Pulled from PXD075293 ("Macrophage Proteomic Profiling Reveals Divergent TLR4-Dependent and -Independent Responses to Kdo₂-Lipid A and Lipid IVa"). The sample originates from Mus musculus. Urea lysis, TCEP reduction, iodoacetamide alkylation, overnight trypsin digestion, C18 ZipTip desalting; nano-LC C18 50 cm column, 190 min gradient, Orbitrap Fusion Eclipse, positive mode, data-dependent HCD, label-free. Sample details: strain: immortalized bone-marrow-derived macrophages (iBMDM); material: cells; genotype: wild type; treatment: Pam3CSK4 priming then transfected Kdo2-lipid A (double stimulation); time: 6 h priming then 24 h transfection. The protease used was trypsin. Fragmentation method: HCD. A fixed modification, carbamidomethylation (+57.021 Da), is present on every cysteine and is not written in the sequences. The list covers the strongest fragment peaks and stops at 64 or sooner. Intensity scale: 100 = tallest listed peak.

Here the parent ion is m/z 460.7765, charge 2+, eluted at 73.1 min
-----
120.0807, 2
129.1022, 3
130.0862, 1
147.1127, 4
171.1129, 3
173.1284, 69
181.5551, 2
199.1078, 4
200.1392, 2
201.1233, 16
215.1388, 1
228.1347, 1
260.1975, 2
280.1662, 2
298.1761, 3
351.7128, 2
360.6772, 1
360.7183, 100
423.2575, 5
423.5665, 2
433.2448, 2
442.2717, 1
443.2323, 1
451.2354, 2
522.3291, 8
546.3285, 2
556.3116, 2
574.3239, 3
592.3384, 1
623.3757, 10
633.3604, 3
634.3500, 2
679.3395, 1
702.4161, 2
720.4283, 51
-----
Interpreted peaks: 147.1127 y1 +K | 260.1975 y2 +L | 423.2575 y3 +Y | 522.3291 y4 +V | 623.3757 y5 +T | 720.4283 y6 +P | 360.7183 y6²⁺ | 201.1233 b2 +SL | 298.1761 b3 +P | 129.1022 y1-H2O | 130.0862 y1-NH3 | 702.4161 y6-H2O | 351.7128 y6-H2O²⁺ | 280.1662 b3-H2O | 173.1284 a2 | 171.1129 PT-CO internal | 199.1078 PT internal | 574.3239 PTVYL internal
Best candidate: SLPTVYLK, firm, 99%
Chemical formula: C44H73N9O12 | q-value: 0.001 | Measured neutral mass: 919.538 Da | Termini: one end was not made by the enzyme | Order not shown by the fragments: S1-L2